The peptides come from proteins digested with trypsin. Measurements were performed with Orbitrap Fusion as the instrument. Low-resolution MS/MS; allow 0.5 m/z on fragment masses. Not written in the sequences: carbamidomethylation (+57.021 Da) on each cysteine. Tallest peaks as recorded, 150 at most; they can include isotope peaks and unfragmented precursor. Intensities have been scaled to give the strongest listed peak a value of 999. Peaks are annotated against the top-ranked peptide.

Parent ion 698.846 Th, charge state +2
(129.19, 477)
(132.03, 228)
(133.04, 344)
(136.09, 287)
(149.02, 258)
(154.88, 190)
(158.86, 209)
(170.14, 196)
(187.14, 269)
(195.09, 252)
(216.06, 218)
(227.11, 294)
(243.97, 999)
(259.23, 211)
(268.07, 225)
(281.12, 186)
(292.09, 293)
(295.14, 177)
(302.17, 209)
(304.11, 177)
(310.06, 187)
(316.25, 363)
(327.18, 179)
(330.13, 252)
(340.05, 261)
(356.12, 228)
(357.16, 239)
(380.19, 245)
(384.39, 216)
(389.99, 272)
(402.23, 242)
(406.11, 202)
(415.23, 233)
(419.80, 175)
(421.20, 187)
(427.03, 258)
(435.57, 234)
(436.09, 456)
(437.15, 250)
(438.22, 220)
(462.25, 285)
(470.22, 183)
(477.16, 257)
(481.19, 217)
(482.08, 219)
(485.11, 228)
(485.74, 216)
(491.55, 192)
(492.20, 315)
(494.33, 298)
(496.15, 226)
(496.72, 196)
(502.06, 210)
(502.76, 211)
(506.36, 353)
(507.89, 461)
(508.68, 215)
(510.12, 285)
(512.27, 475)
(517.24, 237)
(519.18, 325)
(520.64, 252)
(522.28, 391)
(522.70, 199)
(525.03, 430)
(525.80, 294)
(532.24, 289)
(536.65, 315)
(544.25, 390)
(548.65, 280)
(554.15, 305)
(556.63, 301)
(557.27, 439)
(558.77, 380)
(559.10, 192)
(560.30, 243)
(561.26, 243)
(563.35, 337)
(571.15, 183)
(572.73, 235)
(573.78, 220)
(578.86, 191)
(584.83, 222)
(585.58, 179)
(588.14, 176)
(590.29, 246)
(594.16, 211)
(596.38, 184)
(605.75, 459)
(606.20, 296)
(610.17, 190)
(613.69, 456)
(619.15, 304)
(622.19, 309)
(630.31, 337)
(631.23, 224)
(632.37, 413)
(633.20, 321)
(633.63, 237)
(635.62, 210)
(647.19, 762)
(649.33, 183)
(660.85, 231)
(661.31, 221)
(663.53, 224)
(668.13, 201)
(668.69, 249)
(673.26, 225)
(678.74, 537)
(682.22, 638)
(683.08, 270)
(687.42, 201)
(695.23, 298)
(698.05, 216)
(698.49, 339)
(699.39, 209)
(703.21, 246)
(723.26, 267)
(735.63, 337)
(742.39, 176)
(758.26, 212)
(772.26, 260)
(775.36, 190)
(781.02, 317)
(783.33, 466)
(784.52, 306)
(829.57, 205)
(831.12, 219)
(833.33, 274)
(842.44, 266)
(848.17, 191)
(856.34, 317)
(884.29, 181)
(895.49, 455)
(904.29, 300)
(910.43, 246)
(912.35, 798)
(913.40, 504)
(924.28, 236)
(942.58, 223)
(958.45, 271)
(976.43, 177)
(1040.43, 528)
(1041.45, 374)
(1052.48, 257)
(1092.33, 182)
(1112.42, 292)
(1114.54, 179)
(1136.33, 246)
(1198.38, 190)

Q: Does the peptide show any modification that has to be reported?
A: No, nothing to report.

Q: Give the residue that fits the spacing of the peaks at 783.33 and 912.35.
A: The difference is 129.02, which corresponds to glutamate (E), residue mass 129.04.

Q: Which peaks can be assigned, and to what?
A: imm Y = 136.09, a2 = 216.06, b2 = 243.97, b3-NH3 = 340.05, b3 = 357.16, b4 = 485.11, y4 = 496.15, y5 = 682.22, y5 iso1 = 683.08, y6 = 783.33, y6 iso1 = 784.52, y7 = 912.35, y7 iso1 = 913.40, y8 = 1040.43, y8 iso1 = 1041.45

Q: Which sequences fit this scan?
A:
1) DQLKETWTGYR (prob. 99%)

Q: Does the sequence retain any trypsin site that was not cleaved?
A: It contains 1, located after K4.

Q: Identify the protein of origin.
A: Xaa-Pro aminopeptidase (Tery_4599, Q10VZ9), residues 79 to 89.

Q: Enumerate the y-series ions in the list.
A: y4, y5, y6, y7 and y8.

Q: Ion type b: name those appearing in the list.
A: b2, b3 and b4.